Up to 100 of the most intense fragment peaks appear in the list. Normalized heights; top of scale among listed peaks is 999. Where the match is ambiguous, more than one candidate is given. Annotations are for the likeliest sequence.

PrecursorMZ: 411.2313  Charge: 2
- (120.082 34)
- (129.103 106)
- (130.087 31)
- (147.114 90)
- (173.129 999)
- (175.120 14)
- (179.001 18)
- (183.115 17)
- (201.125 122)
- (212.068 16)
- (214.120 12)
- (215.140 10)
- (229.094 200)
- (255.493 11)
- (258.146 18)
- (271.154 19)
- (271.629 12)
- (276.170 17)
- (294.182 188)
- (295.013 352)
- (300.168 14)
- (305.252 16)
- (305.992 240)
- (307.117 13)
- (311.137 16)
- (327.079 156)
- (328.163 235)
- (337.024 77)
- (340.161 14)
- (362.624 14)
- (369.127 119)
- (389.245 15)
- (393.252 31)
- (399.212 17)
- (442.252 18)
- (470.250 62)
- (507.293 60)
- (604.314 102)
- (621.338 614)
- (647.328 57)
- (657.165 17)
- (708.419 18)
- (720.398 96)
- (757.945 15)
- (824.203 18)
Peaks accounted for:
147.11 y1 +K
294.18 y2 +F
393.25 y3 +V
507.29 y4 +N
621.34 y5 +N
720.40 y6 +V
201.13 b2 +TV
129.10 y1-H2O
130.09 y1-NH3
276.17 y2-H2O
604.31 y5-NH3
183.12 b2-H2O
173.13 a2
214.12 int VN
229.09 int NN
328.16 int VNN
120.08 imm(F)
Plausible peptides:
- TVNNVFK (confident)
Monoisotopic mass: 820.4443 Da
Mass error: +4.6 ppm
Intensity explained: 68%
Bond coverage: 6 of 6
Protein: Programmed cell death protein 10 (PDCD10, Q9BUL8)
Protein positions: 144-150
Neutral mass: 820.448 Da

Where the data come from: The sample under study is from Homo sapiens. Fragmentation by HCD.